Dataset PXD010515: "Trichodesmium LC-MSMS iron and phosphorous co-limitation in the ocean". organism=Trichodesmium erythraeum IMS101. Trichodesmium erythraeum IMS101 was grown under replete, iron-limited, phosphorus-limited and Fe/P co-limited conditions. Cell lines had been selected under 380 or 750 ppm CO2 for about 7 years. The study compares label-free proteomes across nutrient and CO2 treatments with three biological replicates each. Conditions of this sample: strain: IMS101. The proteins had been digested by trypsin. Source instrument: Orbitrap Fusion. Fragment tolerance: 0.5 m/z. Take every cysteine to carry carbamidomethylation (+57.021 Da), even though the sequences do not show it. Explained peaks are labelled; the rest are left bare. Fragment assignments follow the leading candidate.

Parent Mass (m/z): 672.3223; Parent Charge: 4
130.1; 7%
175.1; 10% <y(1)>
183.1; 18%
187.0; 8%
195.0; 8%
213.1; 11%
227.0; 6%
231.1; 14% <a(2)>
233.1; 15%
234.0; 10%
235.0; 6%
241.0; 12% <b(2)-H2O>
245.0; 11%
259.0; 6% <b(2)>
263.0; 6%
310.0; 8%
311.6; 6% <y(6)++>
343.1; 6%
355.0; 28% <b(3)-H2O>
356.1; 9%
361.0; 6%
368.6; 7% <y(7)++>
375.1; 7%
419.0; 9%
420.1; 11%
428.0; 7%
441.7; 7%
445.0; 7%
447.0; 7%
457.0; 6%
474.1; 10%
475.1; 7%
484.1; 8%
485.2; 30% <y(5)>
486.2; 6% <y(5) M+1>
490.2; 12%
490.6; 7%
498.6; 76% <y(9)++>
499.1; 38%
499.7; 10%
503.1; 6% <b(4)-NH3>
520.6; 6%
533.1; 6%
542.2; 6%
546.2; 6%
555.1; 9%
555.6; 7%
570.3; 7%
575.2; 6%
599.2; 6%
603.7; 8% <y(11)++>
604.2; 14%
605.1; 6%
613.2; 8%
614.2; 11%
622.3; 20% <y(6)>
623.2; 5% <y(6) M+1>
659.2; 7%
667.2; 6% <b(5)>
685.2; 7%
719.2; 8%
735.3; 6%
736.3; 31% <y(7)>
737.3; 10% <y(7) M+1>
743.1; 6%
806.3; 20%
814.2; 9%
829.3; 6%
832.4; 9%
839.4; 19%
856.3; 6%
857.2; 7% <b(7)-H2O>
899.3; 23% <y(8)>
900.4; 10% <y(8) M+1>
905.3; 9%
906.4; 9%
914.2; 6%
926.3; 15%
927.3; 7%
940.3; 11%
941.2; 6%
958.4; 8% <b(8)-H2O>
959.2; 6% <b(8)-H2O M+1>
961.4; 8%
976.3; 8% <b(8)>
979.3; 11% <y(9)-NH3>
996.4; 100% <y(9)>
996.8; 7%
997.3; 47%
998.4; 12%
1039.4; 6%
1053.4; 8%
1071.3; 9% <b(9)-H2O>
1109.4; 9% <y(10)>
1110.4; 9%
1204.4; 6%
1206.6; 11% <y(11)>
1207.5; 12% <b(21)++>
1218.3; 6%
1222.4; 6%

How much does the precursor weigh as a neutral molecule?
Subtract 1.00728 from the m/z and multiply the result by 4: 2685.260 Da.

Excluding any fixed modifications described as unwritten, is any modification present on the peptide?
No modification to report.

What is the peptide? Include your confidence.
1) EENFFAHTLFDEPLPYNHGGPVR 0.99